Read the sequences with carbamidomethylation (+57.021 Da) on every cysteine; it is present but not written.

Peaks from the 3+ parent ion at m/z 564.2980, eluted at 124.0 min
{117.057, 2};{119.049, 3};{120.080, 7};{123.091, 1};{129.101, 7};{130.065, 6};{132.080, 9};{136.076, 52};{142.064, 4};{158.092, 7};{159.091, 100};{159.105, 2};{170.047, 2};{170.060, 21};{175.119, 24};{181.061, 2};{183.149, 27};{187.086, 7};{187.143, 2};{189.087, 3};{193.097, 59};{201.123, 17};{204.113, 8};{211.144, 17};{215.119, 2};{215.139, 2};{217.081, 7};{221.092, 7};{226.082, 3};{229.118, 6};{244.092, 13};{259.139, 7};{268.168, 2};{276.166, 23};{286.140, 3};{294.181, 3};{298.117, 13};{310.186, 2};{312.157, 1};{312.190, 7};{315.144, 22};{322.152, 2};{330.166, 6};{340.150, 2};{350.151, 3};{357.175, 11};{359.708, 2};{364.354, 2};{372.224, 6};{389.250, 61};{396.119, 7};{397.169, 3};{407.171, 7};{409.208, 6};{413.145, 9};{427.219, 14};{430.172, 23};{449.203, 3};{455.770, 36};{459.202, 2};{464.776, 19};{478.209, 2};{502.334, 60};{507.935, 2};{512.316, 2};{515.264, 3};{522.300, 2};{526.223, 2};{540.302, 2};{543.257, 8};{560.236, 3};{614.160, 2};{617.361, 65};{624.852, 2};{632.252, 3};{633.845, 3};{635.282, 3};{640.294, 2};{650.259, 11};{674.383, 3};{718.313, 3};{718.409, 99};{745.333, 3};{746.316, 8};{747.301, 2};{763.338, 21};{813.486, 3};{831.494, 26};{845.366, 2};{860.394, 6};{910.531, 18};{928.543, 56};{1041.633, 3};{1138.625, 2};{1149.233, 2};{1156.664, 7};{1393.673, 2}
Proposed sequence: GYWQDLPLTDILTR (prob. 99%)
PTMs: none
Molecular formula: C78H119N19O23
Calculated monoisotopic mass: 1689.8726 Da
Precursor error: -0.3 ppm
Bonds covered: 12 of 13
Source protein: Enterobactin synthase component E (entE, Q8XBV3)
Residues: 20-33
Species: Escherichia coli
Measured neutral mass: 1689.872 Da
Stretches of unproven order: G1-Y2
Assignments:
136.076 → Imm-Y
158.092 → y1-NH3
159.091 → Imm-W
175.119 → y1
183.149 → internal-LP-CO
187.143 → internal-LT-CO
189.087 → internal-TD-CO
193.097 → a2
201.123 → internal-DL-CO
211.144 → internal-LP
215.139 → internal-LT
217.081 → internal-TD
221.092 → b2
229.118 → internal-DL
244.092 → internal-QD
259.139 → y2-NH3
276.166 → y2
294.181 → internal-PLT-H2O
312.157 → internal-LTD-H2O
312.190 → internal-PLT
315.144 → internal-WQ
322.152 → internal-YW-CO
330.166 → internal-LTD
350.151 → internal-YW
357.175 → internal-QDL
359.708 → y6++
372.224 → y3-NH3
389.250 → y3
407.171 → b3
427.219 → internal-PLTD
430.172 → internal-WQD
455.770 → y8-H2O++
464.776 → y8++
478.209 → internal-YWQ
502.334 → y4
512.316 → y9-H2O++
540.302 → internal-PLTDI
543.257 → internal-WQDL
617.361 → y5
650.259 → b5
718.409 → y6
745.333 → b6-H2O
746.316 → b6-NH3
763.338 → b6
813.486 → y7-H2O
831.494 → y7
860.394 → b7
910.531 → y8-H2O
928.543 → y8
1041.633 → y9
1156.664 → y10

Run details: Species listed for the study: Escherichia coli and Bacillus subtilis subsp. subtilis 6051-HGW. Sample details: strain: K12; material: cells; medium: M9 minimal medium with glucose; treatment: glucose-2-13C labeling; dose: 0% 13C2 glucose (natural abundance). Protease for the digest: trypsin. Fragmentation: HCD; instrument: Q Exactive Plus.